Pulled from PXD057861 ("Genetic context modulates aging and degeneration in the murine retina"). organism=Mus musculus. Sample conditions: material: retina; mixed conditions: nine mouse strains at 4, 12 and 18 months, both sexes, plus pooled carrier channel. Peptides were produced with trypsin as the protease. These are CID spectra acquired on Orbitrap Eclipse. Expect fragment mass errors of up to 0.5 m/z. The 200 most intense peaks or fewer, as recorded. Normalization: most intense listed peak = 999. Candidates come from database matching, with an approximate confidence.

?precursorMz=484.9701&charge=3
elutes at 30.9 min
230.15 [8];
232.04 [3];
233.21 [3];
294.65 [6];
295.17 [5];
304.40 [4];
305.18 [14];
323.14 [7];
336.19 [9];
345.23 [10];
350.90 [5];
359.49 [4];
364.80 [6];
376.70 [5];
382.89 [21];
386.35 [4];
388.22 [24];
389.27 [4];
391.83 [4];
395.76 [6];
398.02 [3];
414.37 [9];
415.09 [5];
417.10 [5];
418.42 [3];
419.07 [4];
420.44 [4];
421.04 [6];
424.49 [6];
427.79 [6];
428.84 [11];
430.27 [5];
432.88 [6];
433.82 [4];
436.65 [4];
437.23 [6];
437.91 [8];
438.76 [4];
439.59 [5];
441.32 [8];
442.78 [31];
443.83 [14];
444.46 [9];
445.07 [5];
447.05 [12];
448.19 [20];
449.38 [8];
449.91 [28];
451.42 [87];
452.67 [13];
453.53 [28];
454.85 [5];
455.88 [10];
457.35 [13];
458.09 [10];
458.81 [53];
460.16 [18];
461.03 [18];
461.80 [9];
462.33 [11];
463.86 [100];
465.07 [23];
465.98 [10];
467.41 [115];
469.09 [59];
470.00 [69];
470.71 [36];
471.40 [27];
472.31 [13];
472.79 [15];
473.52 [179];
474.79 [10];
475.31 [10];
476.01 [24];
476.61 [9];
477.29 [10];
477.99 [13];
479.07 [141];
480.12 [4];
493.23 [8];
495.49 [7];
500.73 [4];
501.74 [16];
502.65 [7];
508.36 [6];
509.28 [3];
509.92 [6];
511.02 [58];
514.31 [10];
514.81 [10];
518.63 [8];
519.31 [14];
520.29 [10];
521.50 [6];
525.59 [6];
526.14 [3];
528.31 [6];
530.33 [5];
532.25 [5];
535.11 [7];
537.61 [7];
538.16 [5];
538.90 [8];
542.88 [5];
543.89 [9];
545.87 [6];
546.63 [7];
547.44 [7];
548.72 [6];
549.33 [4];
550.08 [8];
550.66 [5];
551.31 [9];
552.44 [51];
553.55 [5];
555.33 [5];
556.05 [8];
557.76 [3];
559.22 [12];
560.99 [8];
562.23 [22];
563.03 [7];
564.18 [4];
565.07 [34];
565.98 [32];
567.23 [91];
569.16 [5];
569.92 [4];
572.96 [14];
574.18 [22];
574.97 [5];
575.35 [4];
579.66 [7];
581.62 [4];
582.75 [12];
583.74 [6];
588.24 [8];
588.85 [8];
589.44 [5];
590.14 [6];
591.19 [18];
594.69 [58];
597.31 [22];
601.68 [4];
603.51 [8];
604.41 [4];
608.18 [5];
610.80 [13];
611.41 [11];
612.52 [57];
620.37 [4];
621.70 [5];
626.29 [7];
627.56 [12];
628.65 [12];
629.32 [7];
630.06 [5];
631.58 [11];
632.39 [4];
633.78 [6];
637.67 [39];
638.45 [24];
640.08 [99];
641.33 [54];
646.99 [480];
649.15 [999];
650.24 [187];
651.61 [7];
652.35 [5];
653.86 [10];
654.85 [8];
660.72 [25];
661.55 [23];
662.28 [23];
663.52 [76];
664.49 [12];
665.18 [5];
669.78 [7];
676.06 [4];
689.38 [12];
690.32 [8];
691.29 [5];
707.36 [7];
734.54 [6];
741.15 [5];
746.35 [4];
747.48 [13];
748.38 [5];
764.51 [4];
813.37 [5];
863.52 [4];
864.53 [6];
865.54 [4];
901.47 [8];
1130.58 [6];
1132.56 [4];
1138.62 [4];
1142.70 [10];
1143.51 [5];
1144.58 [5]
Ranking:
  (tmtpro)-RFVGHTK(tmtpro)	probable
Elemental formula: C54[13C]14H111N15[15N]4O15
Theoretical neutral mass: 1451.8858 Da
Mass error: +1.8 ppm
Explained intensity: 6%
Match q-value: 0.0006
Organism: Mus musculus
Measured neutral mass: 1451.888 Da
Order not fixed by the main ion series: R1-G4, T6-K7
Annotated peaks: b4 2+ at 382.89, y1 or b5 2+ at 451.42, prec-H2O 3+ at 479.07, y2 at 552.44, y2 M+1 at 553.55